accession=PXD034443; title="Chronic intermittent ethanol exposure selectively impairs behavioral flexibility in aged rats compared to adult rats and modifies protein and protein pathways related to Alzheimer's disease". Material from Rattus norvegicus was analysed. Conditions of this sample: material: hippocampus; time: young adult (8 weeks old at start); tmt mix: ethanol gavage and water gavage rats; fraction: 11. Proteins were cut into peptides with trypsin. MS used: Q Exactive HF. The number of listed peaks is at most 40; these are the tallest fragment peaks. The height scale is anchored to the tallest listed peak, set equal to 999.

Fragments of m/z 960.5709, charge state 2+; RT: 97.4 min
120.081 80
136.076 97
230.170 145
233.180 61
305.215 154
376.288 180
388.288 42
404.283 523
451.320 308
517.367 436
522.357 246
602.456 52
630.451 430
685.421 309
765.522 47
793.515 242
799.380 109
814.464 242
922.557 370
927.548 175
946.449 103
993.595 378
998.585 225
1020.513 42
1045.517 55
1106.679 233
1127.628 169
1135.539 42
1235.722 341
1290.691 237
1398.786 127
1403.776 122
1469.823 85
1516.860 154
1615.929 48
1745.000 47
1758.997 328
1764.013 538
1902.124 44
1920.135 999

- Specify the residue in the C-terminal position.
  K = lysine.

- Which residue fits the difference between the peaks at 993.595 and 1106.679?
  Gap: 113.084 | Match: leucine or isoleucine (L/I) | Residue mass: 113.084

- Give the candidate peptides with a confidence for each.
  (tmtpro)-VLLYEALEYAK(tmtpro)
Reliability: firm

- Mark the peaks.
  Y immonium (136.076); whole tag (305.215); a1 (376.288); b1 (404.283); y1 (451.320); b2 (517.367); y2 (522.357); a3 (602.456); b3 (630.451); y3 (685.421); a4 (765.522); b4 (793.515); y4 (814.464); b5 (922.557); y5 (927.548); b6 (993.595); y6 (998.585); b7 (1106.679); y7 (1127.628); b8 (1235.722); y8 (1290.691); b9 (1398.786); y9 (1403.776); b10 (1469.823); y10 (1516.860); p (1920.135)
Another precursor seems to contribute: (tmtpro)-DDTYFVYDEYEDGDLSSWISR/3 at m/z 960.43, with b4 (799.380); b5 (946.449); y9 (1020.513); b6 (1045.517); y10 (1135.539)